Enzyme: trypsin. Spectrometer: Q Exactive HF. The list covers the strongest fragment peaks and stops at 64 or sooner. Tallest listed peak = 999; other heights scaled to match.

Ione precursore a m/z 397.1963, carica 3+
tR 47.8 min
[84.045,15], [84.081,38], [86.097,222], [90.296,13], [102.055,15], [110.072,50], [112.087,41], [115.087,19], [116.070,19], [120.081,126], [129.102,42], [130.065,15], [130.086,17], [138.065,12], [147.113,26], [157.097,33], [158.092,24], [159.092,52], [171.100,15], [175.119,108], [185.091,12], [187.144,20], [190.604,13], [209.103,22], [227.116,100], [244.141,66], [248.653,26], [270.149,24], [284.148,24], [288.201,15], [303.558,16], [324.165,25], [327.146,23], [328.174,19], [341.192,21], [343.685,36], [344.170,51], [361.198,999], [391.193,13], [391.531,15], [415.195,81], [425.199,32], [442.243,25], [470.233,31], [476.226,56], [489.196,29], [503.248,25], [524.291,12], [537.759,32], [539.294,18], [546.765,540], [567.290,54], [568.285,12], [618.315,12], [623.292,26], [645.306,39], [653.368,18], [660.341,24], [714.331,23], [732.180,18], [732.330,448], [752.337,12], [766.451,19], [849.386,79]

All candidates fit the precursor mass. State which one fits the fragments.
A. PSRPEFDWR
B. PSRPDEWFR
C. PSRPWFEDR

It's A: PSRPEFDWR. Matched b and y ions per candidate: 15 for A, 9 for B and 9 for C.

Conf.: 99%
Explained peaks:
mz,ion
361.198,y2
546.765,y8++
120.081,imm(F)
175.119,y1
415.195,b7++
849.386,y6
244.141,int. SR
476.226,y3
567.290,b5
159.092,imm(W)
344.170,y2-NH3
112.087,imm(R-NH3)
157.097,a2
537.759,y8-H2O++
425.199,y6++
470.233,int. SRPE
489.196,int. PEFD
623.292,y4
503.248,y7++
324.165,b3-NH3
158.092,y1-NH3
284.148,b5++
341.192,b3
539.294,a5
84.045,imm(E-H2O)
391.531,precursor-H2O+++ isotope
102.055,imm(E)
171.100,b3++
391.193,precursor-H2O+++
185.091,b2
752.337,y5